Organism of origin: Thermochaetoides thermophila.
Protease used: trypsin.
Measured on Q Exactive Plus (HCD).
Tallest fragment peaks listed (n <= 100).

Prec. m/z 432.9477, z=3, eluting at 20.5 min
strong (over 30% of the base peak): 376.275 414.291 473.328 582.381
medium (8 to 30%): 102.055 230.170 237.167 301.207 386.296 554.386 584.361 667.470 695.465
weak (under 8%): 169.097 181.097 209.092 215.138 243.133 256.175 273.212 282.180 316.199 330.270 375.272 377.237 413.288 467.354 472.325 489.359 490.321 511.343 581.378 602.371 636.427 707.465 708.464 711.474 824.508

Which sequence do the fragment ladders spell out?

At charge 3+, a precursor m/z of 432.9477 gives a neutral mass of 1295.821 Da.

In the y series, reading runs from the C-terminus and begins at water plus a proton (19.018):
y1 376.275: +357.257 = K(+229.16)
y2 473.328: +97.053 = P
y3 602.371: +129.043 = E
Remaining mass between the last y ion and MH+: 694.46 = a gap that this step does not resolve

b series, read from the N-terminus, starting from a proton (1.007):
b1 301.207: +300.200 = A with the terminal +229.16
b2 414.291: +113.084 = L/I
b3 511.343: +97.052 = P
b4 582.381: +71.038 = A
b5 695.465: +113.084 = L/I
b6 824.508: +129.043 = E
Taking water and the last b ion from MH+ leaves 454.31 = perhaps K(+229.16) + P (order unknown)

(tmt)-AIPAIEPK(tmt), calculated mass 1295.822 Da, is the peptide that was matched. Telling L from I takes more than these masses.

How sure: secure, 99%
Labelled peaks: b(4) (582.381), y(2) (473.328), b(2) (414.291), y(1) (376.275), y(2)²⁺ (237.167), b(1) (301.207), a(4) (554.386), b(5) (695.465), tag ion (230.170), imm(E) (102.055), y(3)-H2O (584.361), a(2) (386.296), a(5) (667.470), b(3) (511.343), y(3) (602.371), a(1) (273.212), b(6) (824.508), IE-CO internal (215.138), IE internal (243.133), PA internal (169.097), IPA internal (282.180)